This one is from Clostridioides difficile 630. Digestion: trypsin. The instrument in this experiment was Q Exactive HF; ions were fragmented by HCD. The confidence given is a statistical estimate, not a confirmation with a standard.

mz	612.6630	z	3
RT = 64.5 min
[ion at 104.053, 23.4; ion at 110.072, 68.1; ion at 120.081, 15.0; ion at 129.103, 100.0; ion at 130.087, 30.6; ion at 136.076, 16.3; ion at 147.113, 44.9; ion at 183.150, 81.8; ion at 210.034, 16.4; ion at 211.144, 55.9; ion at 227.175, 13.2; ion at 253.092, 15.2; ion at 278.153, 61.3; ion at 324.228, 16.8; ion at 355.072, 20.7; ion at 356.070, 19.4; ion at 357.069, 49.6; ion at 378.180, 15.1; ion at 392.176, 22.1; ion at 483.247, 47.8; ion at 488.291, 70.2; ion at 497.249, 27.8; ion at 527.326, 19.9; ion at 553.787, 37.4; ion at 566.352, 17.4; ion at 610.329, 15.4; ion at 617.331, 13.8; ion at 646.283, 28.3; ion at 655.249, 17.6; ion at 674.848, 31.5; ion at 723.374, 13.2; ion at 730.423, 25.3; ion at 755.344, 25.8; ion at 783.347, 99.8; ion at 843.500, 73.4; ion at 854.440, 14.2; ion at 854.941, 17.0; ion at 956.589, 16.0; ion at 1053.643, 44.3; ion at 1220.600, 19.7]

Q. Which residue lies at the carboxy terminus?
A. The residue is lysine (K).

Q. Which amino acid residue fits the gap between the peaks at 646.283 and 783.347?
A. It works out to 137.064, which fits histidine (H) (residue mass 137.059).

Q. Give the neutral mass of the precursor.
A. Computed: 1834.967 Da. Method: (m/z − 1.00728) × 3.

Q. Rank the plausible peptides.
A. KGMEEAHPILLEPIMK 99%

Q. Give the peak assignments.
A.
mz,ion
147.113,y(1)
278.153,y(2)
488.291,y(4)
617.331,y(5)
730.423,y(6)
843.500,y(7)
956.589,y(8)
1053.643,y(9)
527.326,y(9)++
854.440,y(15)++
646.283,b(6)
783.347,b(7)
392.176,b(7)++
497.249,b(9)++
553.787,b(10)++
610.329,b(11)++
674.848,b(12)++
723.374,b(13)++
129.103,y(1)-H2O
130.087,y(1)-NH3
183.150,internal PI-CO
211.144,internal PI
227.175,internal IL
324.228,internal PIL
566.352,internal PILLE
104.053,M immonium
110.072,H immonium
854.941,y(15)++ 13C

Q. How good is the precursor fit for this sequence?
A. A theoretical m/z of 612.6634 puts the error at -0.7 ppm.

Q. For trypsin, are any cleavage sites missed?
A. 1; cleavage was missed after K1.